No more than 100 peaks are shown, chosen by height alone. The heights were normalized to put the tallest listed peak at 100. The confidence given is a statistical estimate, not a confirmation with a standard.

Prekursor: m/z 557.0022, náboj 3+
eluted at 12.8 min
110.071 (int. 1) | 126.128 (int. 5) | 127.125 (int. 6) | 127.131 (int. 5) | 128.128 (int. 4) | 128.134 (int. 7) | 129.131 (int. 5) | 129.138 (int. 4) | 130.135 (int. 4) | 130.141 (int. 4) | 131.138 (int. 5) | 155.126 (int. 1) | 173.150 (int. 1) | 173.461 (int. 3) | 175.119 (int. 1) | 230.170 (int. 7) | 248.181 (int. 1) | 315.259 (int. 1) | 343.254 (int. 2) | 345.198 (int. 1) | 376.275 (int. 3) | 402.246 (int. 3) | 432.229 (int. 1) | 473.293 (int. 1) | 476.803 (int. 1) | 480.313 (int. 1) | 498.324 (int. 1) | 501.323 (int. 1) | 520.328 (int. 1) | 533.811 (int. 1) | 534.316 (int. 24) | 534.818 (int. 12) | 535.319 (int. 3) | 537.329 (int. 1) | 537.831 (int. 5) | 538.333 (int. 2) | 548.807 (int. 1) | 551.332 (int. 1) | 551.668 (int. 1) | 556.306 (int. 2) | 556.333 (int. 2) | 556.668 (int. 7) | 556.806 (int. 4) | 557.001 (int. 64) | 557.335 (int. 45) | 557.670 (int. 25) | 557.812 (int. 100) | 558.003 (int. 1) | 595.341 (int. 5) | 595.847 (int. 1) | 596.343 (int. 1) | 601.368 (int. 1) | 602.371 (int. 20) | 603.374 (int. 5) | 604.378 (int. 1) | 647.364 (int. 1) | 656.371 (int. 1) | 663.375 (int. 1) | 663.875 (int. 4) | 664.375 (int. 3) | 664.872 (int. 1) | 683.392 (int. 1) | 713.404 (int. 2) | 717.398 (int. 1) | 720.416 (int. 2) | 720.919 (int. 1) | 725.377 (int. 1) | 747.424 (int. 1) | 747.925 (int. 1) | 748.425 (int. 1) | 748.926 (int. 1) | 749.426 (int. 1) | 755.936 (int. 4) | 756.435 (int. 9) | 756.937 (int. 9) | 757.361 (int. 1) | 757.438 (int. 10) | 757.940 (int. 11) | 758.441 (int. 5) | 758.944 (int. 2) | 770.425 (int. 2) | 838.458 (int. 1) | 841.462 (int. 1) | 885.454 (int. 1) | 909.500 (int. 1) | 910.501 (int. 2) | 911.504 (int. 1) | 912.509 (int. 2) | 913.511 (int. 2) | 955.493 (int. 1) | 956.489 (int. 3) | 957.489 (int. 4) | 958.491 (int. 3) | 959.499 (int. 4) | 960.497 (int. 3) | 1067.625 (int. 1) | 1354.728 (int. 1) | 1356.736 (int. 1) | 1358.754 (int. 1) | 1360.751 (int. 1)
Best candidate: [TMT6plex]-LHDK[TMT6plex]DPEK[TMT6plex], 99%
Modified residues: a TMT 6/10/11-plex tag on the N-terminus, a TMT 6/10/11-plex tag on K4 and a TMT 6/10/11-plex tag on K8; Chemical formula: C66[13C]12H128N15[15N]3O21; Theoretical neutral mass: 1667.9815 Da; Share of listed intensity explained: 56%; Bond coverage: 6 of 7; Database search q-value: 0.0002; Protein match: Dehydrogenase/reductase SDR family member 11 (DHRS11, Q6UWP2); Protein positions: 209-216; Organism: Homo sapiens; Precursor neutral mass: 1667.985 Da
Labelled peaks:
m/z 110.071: Imm-H
m/z 126.128: reporter ion
m/z 127.125: reporter ion
m/z 127.131: reporter ion
m/z 128.128: reporter ion
m/z 128.134: reporter ion
m/z 129.131: reporter ion
m/z 129.138: reporter ion
m/z 130.135: reporter ion
m/z 130.141: reporter ion
m/z 131.138: reporter ion
m/z 230.170: whole tag
m/z 315.259: a1
m/z 343.254: b1
m/z 376.275: y1
m/z 476.803: b4++
m/z 480.313: b2
m/z 534.316: b5++
m/z 534.818: b5++ isotope
m/z 535.319: b5++ 2nd isotope
m/z 537.831: y5++
m/z 538.333: y5++ isotope
m/z 557.001: parent+++
m/z 557.335: parent+++ isotope
m/z 557.670: parent+++ 2nd isotope
m/z 558.003: parent+++ 3rd isotope
m/z 595.341: b3
m/z 596.343: b3 isotope
m/z 602.371: y3
m/z 603.374: y3 isotope
m/z 604.378: y3 2nd isotope
m/z 647.364: b7++
m/z 663.875: y7++
m/z 664.375: y7++ isotope
m/z 664.872: y7++ 2nd isotope
m/z 717.398: y4
m/z 725.377: internal HDK[TMT6plex]D
m/z 1067.625: b5

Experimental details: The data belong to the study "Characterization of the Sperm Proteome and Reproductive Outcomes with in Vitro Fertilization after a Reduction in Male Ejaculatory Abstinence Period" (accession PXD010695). Organism: Homo sapiens. Sample conditions: material: sperm from semen; clinical group: normal. The protease here was trypsin. Instrument and fragmentation method: Orbitrap Fusion, HCD.